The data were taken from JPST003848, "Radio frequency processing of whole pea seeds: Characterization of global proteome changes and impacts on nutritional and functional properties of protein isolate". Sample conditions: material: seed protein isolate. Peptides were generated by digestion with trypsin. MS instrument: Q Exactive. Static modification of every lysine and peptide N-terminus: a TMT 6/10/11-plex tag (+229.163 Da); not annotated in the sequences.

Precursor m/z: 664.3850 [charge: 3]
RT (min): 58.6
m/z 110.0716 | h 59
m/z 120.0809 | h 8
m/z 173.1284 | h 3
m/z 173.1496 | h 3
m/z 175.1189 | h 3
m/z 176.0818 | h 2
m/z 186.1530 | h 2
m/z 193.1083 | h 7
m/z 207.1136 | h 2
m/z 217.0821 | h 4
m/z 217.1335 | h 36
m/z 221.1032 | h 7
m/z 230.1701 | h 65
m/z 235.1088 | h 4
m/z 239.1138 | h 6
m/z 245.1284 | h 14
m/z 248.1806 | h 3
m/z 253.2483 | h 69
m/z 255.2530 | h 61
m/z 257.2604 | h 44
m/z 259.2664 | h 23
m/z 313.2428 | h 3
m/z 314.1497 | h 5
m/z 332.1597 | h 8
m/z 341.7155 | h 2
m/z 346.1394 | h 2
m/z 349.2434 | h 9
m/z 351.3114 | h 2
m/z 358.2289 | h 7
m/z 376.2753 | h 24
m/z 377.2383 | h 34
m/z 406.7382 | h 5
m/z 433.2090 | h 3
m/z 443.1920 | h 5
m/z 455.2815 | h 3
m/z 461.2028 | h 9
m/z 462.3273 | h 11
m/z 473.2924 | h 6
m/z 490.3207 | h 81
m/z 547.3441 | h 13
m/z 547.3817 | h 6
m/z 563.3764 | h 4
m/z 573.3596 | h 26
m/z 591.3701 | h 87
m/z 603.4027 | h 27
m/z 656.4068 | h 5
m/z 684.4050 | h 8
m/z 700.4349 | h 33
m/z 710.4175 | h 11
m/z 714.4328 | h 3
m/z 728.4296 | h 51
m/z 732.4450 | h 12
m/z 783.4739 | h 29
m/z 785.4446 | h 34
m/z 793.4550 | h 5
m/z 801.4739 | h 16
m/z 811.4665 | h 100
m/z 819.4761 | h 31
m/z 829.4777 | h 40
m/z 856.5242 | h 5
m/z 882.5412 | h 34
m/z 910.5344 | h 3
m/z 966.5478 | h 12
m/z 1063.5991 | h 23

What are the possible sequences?
#1 FITHTVPFSEINK (confidence 0.99)

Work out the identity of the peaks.
immonium H at 110.0716, immonium F at 120.0809, internal FS-CO at 207.1136, internal SE at 217.0821, internal PF-CO at 217.1335, internal TH-H2O at 221.1032, cleaved tag at 230.1701, internal FS at 235.1088, internal TH at 239.1138, internal PF at 245.1284, internal PFS-H2O at 314.1497, internal PFS at 332.1597, a1 at 349.2434, y1 at 376.2753, b1 at 377.2383, internal PFSE at 461.2028, a2 at 462.3273, y2-NH3 at 473.2924, b2 at 490.3207, a3 at 563.3764, b3-H2O at 573.3596, b3 at 591.3701, y3 at 603.4027, a4 at 700.4349, b4-H2O at 710.4175, y4-H2O at 714.4328, b4 at 728.4296, y4 at 732.4450, y5-H2O at 801.4739, b5-H2O at 811.4665, y5 at 819.4761, b5 at 829.4777, b6-H2O at 910.5344, y6 at 966.5478, y7 at 1063.5991

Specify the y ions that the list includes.
y1, y3, y4, y5, y6 and y7.